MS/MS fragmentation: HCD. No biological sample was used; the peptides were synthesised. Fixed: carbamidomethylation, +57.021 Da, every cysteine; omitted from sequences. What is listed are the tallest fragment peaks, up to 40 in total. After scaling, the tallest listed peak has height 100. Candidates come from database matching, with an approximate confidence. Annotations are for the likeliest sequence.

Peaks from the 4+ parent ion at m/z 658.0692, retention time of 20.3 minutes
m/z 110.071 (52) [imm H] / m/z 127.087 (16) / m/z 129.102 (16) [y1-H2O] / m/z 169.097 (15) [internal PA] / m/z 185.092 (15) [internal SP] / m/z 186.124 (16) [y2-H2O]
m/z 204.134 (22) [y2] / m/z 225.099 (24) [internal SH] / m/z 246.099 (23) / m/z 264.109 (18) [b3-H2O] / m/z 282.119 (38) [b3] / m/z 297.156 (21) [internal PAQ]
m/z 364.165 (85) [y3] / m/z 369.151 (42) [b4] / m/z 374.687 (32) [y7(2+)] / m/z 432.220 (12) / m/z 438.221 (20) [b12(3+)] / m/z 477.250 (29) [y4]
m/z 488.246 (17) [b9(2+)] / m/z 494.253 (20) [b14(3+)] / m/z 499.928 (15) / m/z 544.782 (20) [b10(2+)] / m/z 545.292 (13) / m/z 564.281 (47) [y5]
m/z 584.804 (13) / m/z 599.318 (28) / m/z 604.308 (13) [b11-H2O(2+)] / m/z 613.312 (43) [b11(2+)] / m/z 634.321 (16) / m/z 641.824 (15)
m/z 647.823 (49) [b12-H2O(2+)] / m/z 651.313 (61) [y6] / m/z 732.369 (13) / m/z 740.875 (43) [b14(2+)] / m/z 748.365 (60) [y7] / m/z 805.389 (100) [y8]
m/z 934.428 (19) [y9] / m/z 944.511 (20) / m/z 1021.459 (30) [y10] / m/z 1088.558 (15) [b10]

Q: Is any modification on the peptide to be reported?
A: Nope.

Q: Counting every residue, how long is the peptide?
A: A total of 25 residues.

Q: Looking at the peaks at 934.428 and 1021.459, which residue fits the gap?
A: A difference of 87.031 is observed; it matches serine (S), residue mass 87.032.

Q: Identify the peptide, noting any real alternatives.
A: GSHSPQRPQLHSPAQSEGPSSLCGK - 99%

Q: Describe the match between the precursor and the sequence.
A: The calculated m/z comes out at 658.0689, for an error of +0.5 ppm.

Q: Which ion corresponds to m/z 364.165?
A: Identity of m/z 364.165: y3 - the last 3 residues (CGK), charge 1+.

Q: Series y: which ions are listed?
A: y2, y3, y4, y5, y6, y7, y8, y9 and y10.

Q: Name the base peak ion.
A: The peak at m/z 805.389 is the ion y8, which here means the last 8 residues (GPSSLCGK), charge 1+.